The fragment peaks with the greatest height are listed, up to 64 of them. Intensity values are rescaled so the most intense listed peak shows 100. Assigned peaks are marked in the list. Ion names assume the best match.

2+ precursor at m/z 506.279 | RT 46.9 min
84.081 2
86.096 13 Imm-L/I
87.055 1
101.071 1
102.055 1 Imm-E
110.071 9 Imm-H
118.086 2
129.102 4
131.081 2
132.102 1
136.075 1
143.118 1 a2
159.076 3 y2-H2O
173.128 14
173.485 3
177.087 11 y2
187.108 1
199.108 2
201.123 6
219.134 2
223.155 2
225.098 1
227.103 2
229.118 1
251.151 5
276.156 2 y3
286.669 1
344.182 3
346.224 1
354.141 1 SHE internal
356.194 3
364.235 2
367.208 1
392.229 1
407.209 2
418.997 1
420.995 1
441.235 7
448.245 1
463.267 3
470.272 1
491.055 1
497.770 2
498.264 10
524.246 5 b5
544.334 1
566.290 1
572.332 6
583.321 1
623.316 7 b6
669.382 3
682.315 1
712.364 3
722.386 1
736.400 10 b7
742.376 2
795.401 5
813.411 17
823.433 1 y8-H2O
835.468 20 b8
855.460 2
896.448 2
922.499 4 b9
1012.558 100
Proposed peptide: GLSHEVIVSA
Match probability: 99%
Formula: C44H74N12O15; Theoretical neutral mass: 1010.5397 Da; Explained intensity: 27%; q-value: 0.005; Order not fixed by the main ion series: G1-E5

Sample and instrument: Derived from Homo sapiens. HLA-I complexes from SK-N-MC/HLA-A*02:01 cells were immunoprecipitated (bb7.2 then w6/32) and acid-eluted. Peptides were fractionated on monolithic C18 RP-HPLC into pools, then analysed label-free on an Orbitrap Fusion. The peptides were measured without protease digestion. Instrument: Orbitrap Fusion.